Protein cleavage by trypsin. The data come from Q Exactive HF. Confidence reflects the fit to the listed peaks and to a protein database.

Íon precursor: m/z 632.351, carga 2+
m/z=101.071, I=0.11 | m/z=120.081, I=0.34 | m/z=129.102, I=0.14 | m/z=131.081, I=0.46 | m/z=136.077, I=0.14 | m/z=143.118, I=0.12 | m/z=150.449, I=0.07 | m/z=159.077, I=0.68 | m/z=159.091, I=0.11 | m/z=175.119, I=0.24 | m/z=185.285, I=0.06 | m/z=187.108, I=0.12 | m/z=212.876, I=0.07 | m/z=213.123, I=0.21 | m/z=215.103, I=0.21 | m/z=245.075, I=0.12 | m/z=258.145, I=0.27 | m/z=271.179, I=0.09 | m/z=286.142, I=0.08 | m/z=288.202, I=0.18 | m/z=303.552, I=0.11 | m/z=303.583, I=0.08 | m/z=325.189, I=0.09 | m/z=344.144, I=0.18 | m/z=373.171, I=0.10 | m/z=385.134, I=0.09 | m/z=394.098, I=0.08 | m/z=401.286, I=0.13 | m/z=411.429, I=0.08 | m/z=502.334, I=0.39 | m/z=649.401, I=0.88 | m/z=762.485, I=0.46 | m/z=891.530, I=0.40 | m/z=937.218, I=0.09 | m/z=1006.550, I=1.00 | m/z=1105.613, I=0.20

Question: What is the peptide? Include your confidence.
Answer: SAVDELFTLLR (confidence 99%)

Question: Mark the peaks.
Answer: 120.081 (F immonium) | 131.081 (a2) | 159.077 (b2) | 175.119 (y1) | 187.108 (internal VD-28) | 215.103 (internal VD) | 245.075 (internal DE) | 258.145 (b3) | 271.179 (y2-17) | 288.202 (y2) | 344.144 (internal VDE) | 373.171 (b4) | 401.286 (y3) | 502.334 (y4) | 649.401 (y5) | 762.485 (y6) | 891.530 (y7) | 1006.550 (y8) | 1105.613 (y9)